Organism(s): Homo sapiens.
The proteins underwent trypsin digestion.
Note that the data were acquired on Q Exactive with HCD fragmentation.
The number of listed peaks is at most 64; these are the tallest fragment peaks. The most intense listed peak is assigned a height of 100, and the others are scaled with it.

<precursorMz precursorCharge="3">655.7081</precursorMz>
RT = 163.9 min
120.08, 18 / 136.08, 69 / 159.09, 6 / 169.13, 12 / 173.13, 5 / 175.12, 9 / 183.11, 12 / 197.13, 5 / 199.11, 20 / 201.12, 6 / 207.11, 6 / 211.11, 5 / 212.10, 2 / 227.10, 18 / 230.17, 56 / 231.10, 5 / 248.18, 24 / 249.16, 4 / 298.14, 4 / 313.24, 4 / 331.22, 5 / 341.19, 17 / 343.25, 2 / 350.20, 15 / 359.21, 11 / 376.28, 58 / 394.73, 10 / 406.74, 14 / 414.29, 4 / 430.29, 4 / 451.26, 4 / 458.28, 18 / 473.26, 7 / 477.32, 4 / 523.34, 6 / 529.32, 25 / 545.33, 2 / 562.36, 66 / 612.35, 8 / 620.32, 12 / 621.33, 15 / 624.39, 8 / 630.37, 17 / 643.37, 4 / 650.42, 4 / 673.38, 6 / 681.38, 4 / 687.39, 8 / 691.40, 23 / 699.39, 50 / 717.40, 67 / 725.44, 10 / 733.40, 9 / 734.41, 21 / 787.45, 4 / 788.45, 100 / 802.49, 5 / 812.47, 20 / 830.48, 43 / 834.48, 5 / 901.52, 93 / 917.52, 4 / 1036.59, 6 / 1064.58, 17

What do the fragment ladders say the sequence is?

Given a precursor m/z of 655.7081 and a charge of 3+, the neutral mass equals 1964.102 Da.

y ions: C-terminus first, starting mass water plus a proton (19.018):
y1 376.28: +357.26 = K(+229.16)
y2 562.36: +186.08 = W
y3 691.40: +129.04 = E
y4 788.45: +97.05 = P
Remainder from the last y ion to MH+: 1176.66 = unidentified residues

From a start of one proton (1.007), the b ions read from the N-terminal end:
b1 359.21: +358.20 = E with the terminal +229.16
b2 458.28: +99.07 = V
b3 529.32: +71.04 = A
b4 630.37: +101.05 = T
b5 717.40: +87.03 = S
b6 830.48: +113.08 = L/I
b7 901.52: +71.04 = A
b8 1064.58: +163.06 = Y

From b 1064.58, y 788.45 and the neutral mass: 113.09 = L/I

The peptide matched here is [TMT6plex]-EVATSLAYLPEWK[TMT6plex]; its mass is calculated as 1964.102 Da. The mass differences alone cannot distinguish L from I.

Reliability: high
Explained peaks: y1+ = 376.28; y2+ = 562.36; y3+ = 691.40; y4+ = 788.45; y4++ = 394.73; b1+ = 359.21; b2+ = 458.28; b3+ = 529.32; b4+ = 630.37; b5+ = 717.40; b6+ = 830.48; b7+ = 901.52; b8+ = 1064.58; y2-NH3+ = 545.33; y3-H2O+ = 673.38; b4-H2O+ = 612.35; b5-H2O+ = 699.39; b6-H2O+ = 812.47; a1+ = 331.22; a2+ = 430.29; a6+ = 802.49; a8+ = 1036.59; internal SL-CO = 173.13; internal SL-H2O = 183.11; internal PE-CO = 199.11; internal SL = 201.12; internal PE = 227.10; imm(Y) = 136.08; imm(W) = 159.09; whole tag = 230.17